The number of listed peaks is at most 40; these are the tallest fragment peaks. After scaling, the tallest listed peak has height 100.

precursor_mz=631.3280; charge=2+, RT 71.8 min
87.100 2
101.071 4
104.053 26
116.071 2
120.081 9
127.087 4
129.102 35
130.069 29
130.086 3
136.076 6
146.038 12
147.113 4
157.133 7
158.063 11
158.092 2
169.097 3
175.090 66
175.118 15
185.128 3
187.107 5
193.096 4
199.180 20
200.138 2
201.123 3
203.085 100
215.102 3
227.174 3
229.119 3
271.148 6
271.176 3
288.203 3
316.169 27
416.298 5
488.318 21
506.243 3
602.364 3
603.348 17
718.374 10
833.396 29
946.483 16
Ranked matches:
1) MAIIDDDSIIR (99%)
Modifications: none | Chemical formula: C53H92N14O19S | Monoisotopic mass: 1260.6384 Da | Precursor mass error: +2.4 ppm | Bonds covered: 8 of 10 | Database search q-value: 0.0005 | Protein: Diguanylate cyclase domain protein (BG04_3227, A0A0B6AT59) | Protein's organism: Priestia megaterium
Assignments:
y1 175.118
y2 288.203
y4 488.318
y5 603.348
y6 718.374
y7 833.396
y8 946.483
b2 203.085
b3 316.169
y1-NH3 158.092
y2-NH3 271.176
a2 175.090
internal-AI-CO 157.133
internal-AI 185.128
internal-II-CO 199.180
internal-SI 201.123
internal-II 227.174
internal-ID 229.119
Imm-M 104.053

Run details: Organism: Priestia megaterium NBRC 15308 = ATCC 14581. Sample conditions: strain: NBRC 15308 (ATCC 14581). The digestion used trypsin. The instrument used was Q Exactive.